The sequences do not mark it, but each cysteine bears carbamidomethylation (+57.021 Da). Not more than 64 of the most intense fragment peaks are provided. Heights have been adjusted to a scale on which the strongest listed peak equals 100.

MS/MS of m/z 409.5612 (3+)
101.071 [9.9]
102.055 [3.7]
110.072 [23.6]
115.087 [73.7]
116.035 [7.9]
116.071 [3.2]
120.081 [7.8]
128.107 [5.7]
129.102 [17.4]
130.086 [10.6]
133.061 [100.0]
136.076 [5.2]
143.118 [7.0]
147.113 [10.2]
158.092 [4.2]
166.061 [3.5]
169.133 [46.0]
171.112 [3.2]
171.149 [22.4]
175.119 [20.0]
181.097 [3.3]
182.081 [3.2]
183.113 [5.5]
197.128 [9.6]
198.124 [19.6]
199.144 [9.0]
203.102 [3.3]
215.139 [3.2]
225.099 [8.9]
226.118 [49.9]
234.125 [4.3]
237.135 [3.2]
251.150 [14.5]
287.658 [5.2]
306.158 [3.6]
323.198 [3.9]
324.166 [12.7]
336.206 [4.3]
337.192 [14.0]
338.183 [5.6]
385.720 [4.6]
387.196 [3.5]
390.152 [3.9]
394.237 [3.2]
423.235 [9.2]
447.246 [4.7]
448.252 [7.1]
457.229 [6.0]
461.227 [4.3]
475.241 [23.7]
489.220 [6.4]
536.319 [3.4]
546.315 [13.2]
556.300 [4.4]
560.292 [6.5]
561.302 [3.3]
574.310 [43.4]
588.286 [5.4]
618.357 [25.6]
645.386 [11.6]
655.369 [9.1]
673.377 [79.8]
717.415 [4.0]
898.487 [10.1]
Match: LHSHVVPQPVN
Confidence in the match: almost certain, 99%
Other possibilities: none
Modifications: none
Molecular formula: C55H87N17O15
Calculated monoisotopic mass: 1225.6568 Da
Precursor error: +4.1 ppm
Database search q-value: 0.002
Source protein: Basic helix-loop-helix ARNT-like protein 1 (BMAL1, O00327)
Protein positions: 320-330
Measured neutral mass: 1225.662 Da
Order not shown by the fragments: L1-H2, P9-V10
Peak assignments: 101.071 immonium Q; 110.072 immonium H; 116.035 y1-NH3; 133.061 y1; 169.133 VP-CO internal; 171.149 VV-CO internal; 197.128 VP internal; 198.124 PQ-CO internal; 199.144 VV internal; 225.099 HS internal; 226.118 PQ internal; 237.135 HV internal; 251.150 b2; 287.658 b5²⁺; 306.158 SHV-H2O internal; 324.166 SHV internal; 336.206 HVV internal; 337.192 b6²⁺; 338.183 b3; 385.720 b7²⁺; 423.235 SHVV internal; 447.246 a4; 457.229 b4-H2O; 461.227 HSHV internal; 475.241 b4; 546.315 a5; 556.300 b5-H2O; 574.310 b5; 645.386 a6; 655.369 b6-H2O; 673.377 b6; 898.487 b8

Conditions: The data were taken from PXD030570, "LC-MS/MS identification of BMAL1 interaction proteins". The sample was obtained from Homo sapiens. The digestion used trypsin. Fragmentation was carried out by HCD, with Q Exactive as the instrument.